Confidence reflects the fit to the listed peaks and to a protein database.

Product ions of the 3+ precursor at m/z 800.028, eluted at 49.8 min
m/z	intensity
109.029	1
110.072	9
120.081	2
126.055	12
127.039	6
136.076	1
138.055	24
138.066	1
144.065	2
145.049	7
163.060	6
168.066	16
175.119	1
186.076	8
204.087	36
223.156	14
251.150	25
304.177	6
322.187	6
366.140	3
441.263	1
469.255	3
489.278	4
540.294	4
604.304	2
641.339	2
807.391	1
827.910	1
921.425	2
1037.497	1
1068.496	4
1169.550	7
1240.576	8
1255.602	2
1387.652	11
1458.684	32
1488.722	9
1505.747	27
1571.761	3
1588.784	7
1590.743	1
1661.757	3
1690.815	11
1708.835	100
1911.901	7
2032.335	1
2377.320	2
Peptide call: HLAFATFN(HexNAc2Hex3)DTNVR
Est. probability: 0.90
Modifications: an N-glycan of composition HexNAc2Hex3 on N8
Elemental formula: C101H156N22O45
Share of listed intensity explained: 69%
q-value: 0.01
Precursor neutral mass: 2397.062 Da
Annotation:
109.029	1	unassigned
110.072	9	imm(H)
120.081	2	imm(F)
126.055	12	unassigned
127.039	6	unassigned
136.076	1	unassigned
138.055	24	HexNAc fragment oxonium
138.066	1	unassigned
144.065	2	HexNAc fragment oxonium
145.049	7	unassigned
163.060	6	unassigned
168.066	16	HexNAc-2H2O oxonium
175.119	1	y1
186.076	8	HexNAc-H2O oxonium
204.087	36	HexNAc oxonium
223.156	14	a2
251.150	25	b2
304.177	6	b3-H2O
322.187	6	b3
366.140	3	HexHexNAc oxonium
441.263	1	a4
469.255	3	b4
489.278	4	y4
540.294	4	b5
604.304	2	y5
641.339	2	b6
807.391	1	unassigned
827.910	1	unassigned
921.425	2	unassigned
1037.497	1	y9
1068.496	4	unassigned
1169.550	7	unassigned
1240.576	8	unassigned
1255.602	2	y11
1387.652	11	unassigned
1458.684	32	unassigned
1488.722	9	unassigned
1505.747	27	Y0
1571.761	3	unassigned
1588.784	7	unassigned
1590.743	1	unassigned
1661.757	3	unassigned
1690.815	11	unassigned
1708.835	100	Y1
1911.901	7	Y2
2032.335	1	unassigned
2377.320	2	unassigned

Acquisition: Sample from Apis mellifera. Proteo-transcriptomic and comparative genomic study of the origin of bee venom genes across hymenopteran genomes. This dataset holds a single shotgun proteomics run of crude honeybee venom used to validate transcriptome-predicted venom proteins. The sample: material: crude venom. Cleaved with trypsin. The mass spectrometer was Q Exactive HF-X.